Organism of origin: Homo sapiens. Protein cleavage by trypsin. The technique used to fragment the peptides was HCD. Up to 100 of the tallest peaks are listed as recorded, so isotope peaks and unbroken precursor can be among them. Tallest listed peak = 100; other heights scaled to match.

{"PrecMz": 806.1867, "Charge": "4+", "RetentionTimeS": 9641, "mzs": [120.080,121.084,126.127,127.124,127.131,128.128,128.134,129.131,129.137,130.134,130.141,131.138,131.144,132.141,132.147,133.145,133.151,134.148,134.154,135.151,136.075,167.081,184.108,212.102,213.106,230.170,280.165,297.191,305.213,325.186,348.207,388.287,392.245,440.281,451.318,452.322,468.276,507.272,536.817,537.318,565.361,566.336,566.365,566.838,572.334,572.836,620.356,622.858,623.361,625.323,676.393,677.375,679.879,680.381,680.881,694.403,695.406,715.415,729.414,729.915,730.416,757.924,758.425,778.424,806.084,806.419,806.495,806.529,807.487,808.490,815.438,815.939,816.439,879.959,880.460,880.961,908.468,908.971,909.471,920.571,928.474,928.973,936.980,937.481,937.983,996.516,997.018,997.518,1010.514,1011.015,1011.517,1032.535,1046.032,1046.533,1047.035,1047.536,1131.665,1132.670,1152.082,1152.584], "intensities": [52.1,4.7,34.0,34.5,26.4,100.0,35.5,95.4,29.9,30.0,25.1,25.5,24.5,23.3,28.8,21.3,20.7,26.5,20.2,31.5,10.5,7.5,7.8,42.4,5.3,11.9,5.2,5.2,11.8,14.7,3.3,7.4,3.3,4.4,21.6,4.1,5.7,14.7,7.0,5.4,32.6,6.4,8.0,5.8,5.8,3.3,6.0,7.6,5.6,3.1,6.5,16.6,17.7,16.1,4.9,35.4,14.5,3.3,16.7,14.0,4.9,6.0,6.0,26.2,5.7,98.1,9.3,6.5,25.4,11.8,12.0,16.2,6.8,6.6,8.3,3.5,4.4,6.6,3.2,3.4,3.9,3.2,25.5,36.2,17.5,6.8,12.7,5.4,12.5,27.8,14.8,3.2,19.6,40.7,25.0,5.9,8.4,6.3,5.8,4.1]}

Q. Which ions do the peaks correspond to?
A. y1 (451.318); y2 (565.361); y3 (694.403); y5 (920.571); y7 (1131.665); y7(2+) (566.336); b1 (468.276); b4(2+) (536.817); b5(2+) (572.334); b6(2+) (622.858); b7(2+) (679.879); b8(2+) (729.414); b9(2+) (757.924); b10(2+) (815.438); b11(2+) (879.959); b12(2+) (908.468); b13(2+) (936.980); b14(2+) (1010.514); b15(2+) (1046.032); y3-18 (676.393); y3-17 (677.375); b13-17(2+) (928.474); a1 (440.281); internal-PN-28 (184.108); internal-PN (212.102); internal-PNI (325.186); imm(F) (120.080); imm(Y) (136.075); cleaved tag (305.213); reporter (126.127); reporter (127.124); reporter (127.131); reporter (128.128); reporter (128.134); reporter (129.131); reporter (129.137); reporter (130.134); reporter (130.141); reporter (131.138); reporter (131.144); reporter (132.141); reporter (132.147); reporter (133.145); reporter (133.151); reporter (134.148); reporter (134.154); reporter (135.151); imm(F) isotope (121.084); internal-PN isotope (213.106); y1 isotope (452.322); b4(2+) isotope (537.318); y2 isotope (566.365); y7(2+) isotope (566.838); b5(2+) isotope (572.836); b6(2+) isotope (623.361); b7(2+) isotope (680.381); b7(2+) 2nd isotope (680.881); y3 isotope (695.406); b8(2+) isotope (729.915); b8(2+) 2nd isotope (730.416); b9(2+) isotope (758.425); b10(2+) isotope (815.939); b10(2+) 2nd isotope (816.439); b11(2+) isotope (880.460); b11(2+) 2nd isotope (880.961); b12(2+) isotope (908.971); b12(2+) 2nd isotope (909.471); b13-17(2+) isotope (928.973); b13(2+) isotope (937.481); b13(2+) 2nd isotope (937.983); b14(2+) isotope (1011.015); b14(2+) 2nd isotope (1011.517); b15(2+) isotope (1046.533); b15(2+) 2nd isotope (1047.035); b15(2+) 3rd isotope (1047.536); y7 isotope (1132.670)

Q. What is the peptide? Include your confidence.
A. (tmtpro)-YGK(tmtpro)DATNVGDEGGFAPNILENK(tmtpro) 99%

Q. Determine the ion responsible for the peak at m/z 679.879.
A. At m/z 679.879 the ion is b7(2+), which denotes the first 7 residues (YGKDATN), charge 2+.

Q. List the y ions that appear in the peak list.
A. y1, y2, y3, y5 and y7.

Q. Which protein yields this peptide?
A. Alpha-enolase (ENO1, P06733), residues 200 to 221.